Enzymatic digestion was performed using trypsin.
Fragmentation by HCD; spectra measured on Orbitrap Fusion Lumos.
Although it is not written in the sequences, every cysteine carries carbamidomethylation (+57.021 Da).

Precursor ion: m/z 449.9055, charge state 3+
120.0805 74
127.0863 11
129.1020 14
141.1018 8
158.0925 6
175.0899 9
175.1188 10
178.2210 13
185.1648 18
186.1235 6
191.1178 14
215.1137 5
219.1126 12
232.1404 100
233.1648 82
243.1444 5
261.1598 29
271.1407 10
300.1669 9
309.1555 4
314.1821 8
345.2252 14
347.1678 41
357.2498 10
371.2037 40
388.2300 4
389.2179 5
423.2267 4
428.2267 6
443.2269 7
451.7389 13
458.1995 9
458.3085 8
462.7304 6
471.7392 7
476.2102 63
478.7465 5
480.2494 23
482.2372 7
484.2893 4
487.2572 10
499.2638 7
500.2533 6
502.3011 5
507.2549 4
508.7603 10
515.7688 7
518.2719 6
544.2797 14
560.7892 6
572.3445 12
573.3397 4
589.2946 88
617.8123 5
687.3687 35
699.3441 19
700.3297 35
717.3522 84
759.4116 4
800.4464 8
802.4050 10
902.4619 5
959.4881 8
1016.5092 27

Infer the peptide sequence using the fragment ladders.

Precursor: m/z 449.9055; charge: 3+; neutral mass: 1346.695 Da.

y series, C-terminal residue first, counted from water plus a proton (19.018):
y1 175.1188: +156.1010 = R
y2 232.1404: +57.0216 = G
y3 347.1678: +115.0274 = D
y4 476.2102: +129.0424 = E
y5 589.2946: +113.0844 = L/I
y6 717.3522: +128.0576 = Q
y ion 959.4881: +242.1359 = a gap consistent with E + L/I, or K + N
y ion 1016.5092: +57.0211 = G
Last y ion to MH+: 331.19 = a gap that this step does not resolve

b series (read from the N-terminus; start 1.007, a proton):
b2 261.1598: +260.1525 = a gap consistent with F + L/I
b ion 389.2179: +128.0581 = a gap consistent with Q, or A + G
b ion 759.4116: +370.1937 = a gap that this step does not resolve

Given the precursor mass, the b ion at 261.1598 and the y ion at 1016.5092 break bonds that are 71.04 apart: A

The steps fix [260.1525 Da]AG[242.1359 Da]QLEDGR, where a mass stands for residues that they leave open. L stands for leucine or isoleucine, which have the same mass.

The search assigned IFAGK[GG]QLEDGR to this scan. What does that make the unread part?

IF weighs 260.152, for the gap of 260.1525.
K[GG] weighs 242.138, for the gap of 242.1359.
The whole peptide comes to 1346.694 Da, against 1346.695 measured.

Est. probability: 99%
Fragment ions: [(120.0805, "immonium F"), (158.0925, "y1-NH3"), (175.1188, "y1"), (191.1178, "int FA-CO"), (215.1137, "y2-NH3"), (219.1126, "int FA"), (232.1404, "y2"), (233.1648, "a2"), (261.1598, "b2"), (300.1669, "int GK[GG]"), (347.1678, "y3"), (371.2037, "b4-H2O"), (389.2179, "b4"), (428.2267, "int GK[GG]Q"), (458.1995, "y4-H2O"), (471.7392, "y7-NH3^2+"), (476.2102, "y4"), (480.2494, "y7^2+"), (484.2893, "int K[GG]QL"), (499.2638, "int AGK[GG]Q"), (508.7603, "y8^2+"), (518.2719, "int FAGK[GG]"), (544.2797, "y9^2+"), (589.2946, "y5"), (617.8123, "y10^2+"), (699.3441, "y6-H2O"), (700.3297, "y6-NH3"), (717.3522, "y6"), (759.4116, "b6"), (959.4881, "y7"), (1016.5092, "y8")]